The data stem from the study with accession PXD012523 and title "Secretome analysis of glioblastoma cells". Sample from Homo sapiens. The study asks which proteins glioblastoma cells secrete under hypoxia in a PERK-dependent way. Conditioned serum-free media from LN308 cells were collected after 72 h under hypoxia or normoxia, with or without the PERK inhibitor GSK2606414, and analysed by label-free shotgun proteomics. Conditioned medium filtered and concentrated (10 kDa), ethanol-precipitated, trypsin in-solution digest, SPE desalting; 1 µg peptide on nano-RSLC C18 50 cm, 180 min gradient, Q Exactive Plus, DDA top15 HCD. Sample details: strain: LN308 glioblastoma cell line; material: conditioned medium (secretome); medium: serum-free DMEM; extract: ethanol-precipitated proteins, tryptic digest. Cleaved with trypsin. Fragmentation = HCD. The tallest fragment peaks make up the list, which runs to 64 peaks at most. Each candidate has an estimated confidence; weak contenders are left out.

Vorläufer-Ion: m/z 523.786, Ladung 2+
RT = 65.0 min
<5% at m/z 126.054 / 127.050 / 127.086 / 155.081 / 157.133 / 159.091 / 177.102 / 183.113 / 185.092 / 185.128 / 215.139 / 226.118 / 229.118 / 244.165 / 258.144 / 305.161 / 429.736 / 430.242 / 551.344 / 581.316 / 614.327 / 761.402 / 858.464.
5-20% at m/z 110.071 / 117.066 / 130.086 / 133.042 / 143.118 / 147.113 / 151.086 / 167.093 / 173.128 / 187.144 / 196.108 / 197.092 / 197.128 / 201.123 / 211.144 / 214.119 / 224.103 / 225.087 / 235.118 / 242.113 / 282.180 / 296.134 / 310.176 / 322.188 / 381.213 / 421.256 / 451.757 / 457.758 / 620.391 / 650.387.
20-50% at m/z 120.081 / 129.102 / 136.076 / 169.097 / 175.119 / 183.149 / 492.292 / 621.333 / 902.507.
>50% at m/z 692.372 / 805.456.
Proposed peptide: (cam)-SPIAEAVFR [0.85]; or something unlisted [0.15]
Modifications: carbamidomethylation on the N-terminus
Elemental formula: C47H75N13O14
Bond coverage: 8 of 8
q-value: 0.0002
Precursor neutral mass: 1045.557 Da
Order not fixed by the main ion series: none
Ion assignments: 175.12 (y1), 322.19 (y2), 421.26 (y3), 492.29 (y4), 621.33 (y5), 692.37 (y6), 805.46 (y7), 902.51 (y8), 451.76 (y8++), 242.11 (b2), 305.16 (y2-NH3), 224.10 (b2-H2O), 117.07 (a1), 214.12 (a2), 157.13 (internal-IA-CO), 183.15 (internal-PI-CO), 185.13 (internal-IA), 211.14 (internal-PI), 282.18 (internal-PIA), 120.08 (immonium F)